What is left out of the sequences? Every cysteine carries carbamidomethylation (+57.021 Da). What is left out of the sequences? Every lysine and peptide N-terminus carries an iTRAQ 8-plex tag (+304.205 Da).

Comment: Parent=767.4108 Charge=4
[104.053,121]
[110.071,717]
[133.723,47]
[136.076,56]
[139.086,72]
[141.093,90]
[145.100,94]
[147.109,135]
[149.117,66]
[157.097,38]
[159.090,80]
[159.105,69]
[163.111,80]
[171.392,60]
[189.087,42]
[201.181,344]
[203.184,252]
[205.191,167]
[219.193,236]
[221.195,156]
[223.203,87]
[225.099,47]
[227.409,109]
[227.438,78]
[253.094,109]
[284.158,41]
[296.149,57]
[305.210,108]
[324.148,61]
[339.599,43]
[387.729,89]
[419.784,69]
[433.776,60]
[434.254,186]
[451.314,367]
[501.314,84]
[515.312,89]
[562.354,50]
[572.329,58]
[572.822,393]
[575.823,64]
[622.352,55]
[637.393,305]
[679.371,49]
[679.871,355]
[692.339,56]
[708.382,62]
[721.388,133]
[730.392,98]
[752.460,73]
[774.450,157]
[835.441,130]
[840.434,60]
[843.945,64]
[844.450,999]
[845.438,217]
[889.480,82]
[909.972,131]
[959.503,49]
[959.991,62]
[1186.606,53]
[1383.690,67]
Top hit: EKYDVDTLDMVFIDHWK
Reliability: 99%
Precursor mass error: -5.2 ppm; Measured neutral mass: 3065.614 Da
Assignments: 451.314 y1; 637.393 y2; 774.450 y3; 387.729 y3^2; 889.480 y4; 434.254 b1; 433.776 b2^2; 515.312 b3^2; 572.822 b4^2; 622.352 b5^2; 679.871 b6^2; 730.392 b7^2; 844.450 b9^2; 909.972 b10^2; 959.503 b11^2; 721.388 b7-H2O^2; 835.441 b9-H2O^2; 253.094 internal DH; 104.053 Imm-M; 110.071 Imm-H; 136.076 Imm-Y; 159.090 Imm-W; 305.210 cleaved tag

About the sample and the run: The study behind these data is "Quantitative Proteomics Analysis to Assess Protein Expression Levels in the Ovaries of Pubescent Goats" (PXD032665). Organism: Capra hircus. Protease: trypsin. The spectra were recorded on Q Exactive HF.